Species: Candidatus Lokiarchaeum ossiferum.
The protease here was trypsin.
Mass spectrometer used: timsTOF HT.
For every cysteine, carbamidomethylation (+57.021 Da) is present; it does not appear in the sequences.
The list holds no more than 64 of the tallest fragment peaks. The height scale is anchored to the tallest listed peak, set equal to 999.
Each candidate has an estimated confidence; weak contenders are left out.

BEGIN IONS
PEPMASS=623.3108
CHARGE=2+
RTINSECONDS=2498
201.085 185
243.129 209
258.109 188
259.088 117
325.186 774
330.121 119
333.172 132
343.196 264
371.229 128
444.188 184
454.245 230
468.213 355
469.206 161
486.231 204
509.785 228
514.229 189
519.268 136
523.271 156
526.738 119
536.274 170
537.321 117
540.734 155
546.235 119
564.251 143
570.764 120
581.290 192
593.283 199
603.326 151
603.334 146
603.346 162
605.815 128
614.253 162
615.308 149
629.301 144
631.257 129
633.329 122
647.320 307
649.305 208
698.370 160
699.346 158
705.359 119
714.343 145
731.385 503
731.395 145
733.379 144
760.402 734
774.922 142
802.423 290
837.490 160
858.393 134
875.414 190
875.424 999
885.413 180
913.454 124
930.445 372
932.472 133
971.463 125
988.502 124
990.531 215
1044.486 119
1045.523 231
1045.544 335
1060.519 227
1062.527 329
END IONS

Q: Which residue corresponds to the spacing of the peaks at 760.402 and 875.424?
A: The gap is 115.022, which matches aspartate (D), residue mass 115.027.

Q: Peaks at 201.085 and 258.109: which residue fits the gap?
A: The gap is 57.024, which matches glycine (G), residue mass 57.021.

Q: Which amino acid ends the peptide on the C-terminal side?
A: That is lysine (K).

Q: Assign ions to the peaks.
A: [(333.172, "y3"), (647.320, "y5"), (760.402, "y6"), (875.424, "y7"), (988.502, "y8"), (1045.523, "y9"), (523.271, "y9²⁺"), (201.085, "b2"), (258.109, "b3"), (913.454, "b8"), (629.301, "y5-H2O"), (858.393, "y7-NH3"), (468.213, "b5-H2O"), (581.290, "b6-H2O"), (444.188, "internal QWE")]

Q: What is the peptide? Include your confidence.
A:
* EAGIDLQWEGK: 99%

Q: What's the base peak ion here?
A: The signal at m/z 875.424 is annotated y7: the last 7 residues (DLQWEGK), charge 1+.